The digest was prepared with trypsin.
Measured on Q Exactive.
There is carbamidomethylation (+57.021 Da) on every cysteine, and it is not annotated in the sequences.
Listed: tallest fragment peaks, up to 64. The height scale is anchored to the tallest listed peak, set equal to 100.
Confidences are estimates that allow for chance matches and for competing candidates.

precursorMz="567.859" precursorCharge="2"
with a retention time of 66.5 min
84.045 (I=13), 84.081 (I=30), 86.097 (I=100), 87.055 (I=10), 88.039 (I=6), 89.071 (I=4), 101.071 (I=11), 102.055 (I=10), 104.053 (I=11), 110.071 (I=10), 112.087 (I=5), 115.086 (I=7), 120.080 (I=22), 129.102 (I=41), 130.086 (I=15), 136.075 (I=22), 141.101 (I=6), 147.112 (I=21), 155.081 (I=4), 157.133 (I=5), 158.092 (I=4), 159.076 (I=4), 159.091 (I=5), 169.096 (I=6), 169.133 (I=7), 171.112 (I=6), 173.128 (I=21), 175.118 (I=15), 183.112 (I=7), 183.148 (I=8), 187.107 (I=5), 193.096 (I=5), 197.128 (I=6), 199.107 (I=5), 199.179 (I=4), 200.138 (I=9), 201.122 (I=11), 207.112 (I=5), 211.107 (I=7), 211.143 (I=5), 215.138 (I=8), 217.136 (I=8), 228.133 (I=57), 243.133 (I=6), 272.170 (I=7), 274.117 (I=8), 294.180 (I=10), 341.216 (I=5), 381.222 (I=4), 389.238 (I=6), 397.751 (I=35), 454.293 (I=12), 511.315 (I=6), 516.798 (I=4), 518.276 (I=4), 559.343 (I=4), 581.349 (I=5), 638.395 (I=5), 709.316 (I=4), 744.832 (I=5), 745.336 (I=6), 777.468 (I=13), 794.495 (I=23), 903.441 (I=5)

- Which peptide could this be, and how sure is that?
  LNLPVGIRPR
P(correct): 99%

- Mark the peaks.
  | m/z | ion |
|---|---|
| 86.097 | imm L/I |
| 87.055 | imm N |
| 112.087 | imm R-NH3 |
| 158.092 | y1-NH3 |
| 169.133 | internal PV-CO |
| 171.112 | internal GI |
| 175.118 | y1 |
| 183.148 | internal LP-CO |
| 197.128 | internal PV |
| 200.138 | a2 |
| 211.107 | b2-NH3 |
| 211.143 | internal LP |
| 228.133 | b2 |
| 272.170 | y2 |
| 341.216 | b3 |
| 389.238 | y7-NH3^2+ |
| 397.751 | y7^2+ |
| 454.293 | y8^2+ |
| 511.315 | y9^2+ |
| 559.343 | precursor-NH3^2+ |
| 581.349 | y5-NH3 |
| 777.468 | y7-NH3 |
| 794.495 | y7 |

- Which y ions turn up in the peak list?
  y1, y2, y7, y8 and y9.

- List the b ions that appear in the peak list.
  b2 and b3.